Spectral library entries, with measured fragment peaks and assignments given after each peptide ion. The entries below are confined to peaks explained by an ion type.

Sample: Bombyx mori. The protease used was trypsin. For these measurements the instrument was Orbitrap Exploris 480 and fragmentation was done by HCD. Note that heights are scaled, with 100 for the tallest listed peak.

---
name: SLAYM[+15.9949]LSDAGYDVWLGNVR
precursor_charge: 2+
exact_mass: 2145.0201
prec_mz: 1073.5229
mz: [173.13, 175.12, 187.07, 201.12, 233.13, 261.13, 272.16, 311.11, 382.15, 407.24, 424.20, 435.23, 445.26, 558.34, 564.25, 582.26, 631.35, 744.42, 843.49, 958.52, 1121.58, 1178.61, 1249.64, 1364.67, 1451.70, 1564.79, 1647.82, 1711.83]
intensity: [30, 32, 15, 45, 11, 14, 54, 23, 21, 9, 9, 15, 47, 32, 15, 14, 9, 45, 43, 24, 14, 86, 64, 63, 100, 53, 14, 12]
ann: ["a2", "y1", "internal DA", "b2", "internal M[+15.9949]L-CO", "internal M[+15.9949]L", "b3", "internal YM[+15.9949]", "internal AYM[+15.9949]", "a4", "internal YM[+15.9949]L", "b4", "y4", "y5", "b5-H2O", "b5", "b6-CH4SO", "y6", "y7", "y8", "y9", "y10", "y11", "y12", "y13", "y14", "y15-CH4SO", "y15"]
ID confidence: almost certain

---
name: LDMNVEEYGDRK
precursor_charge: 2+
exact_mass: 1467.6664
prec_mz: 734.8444
mz: [201.12, 229.12, 303.22, 345.16, 361.12, 474.20, 620.79, 638.33, 767.38, 879.39, 896.42, 995.49, 1092.51, 1109.53, 1240.57, 1355.60]
intensity: [22, 44, 22, 9, 18, 21, 12, 33, 35, 12, 100, 40, 12, 38, 17, 12]
ann: ["a2", "b2", "y2", "internal MNV", "internal DMN", "b4", "y10++", "y5", "y6", "y7-NH3", "y7", "y8", "y9-NH3", "y9", "y10", "y11"]
ID confidence: almost certain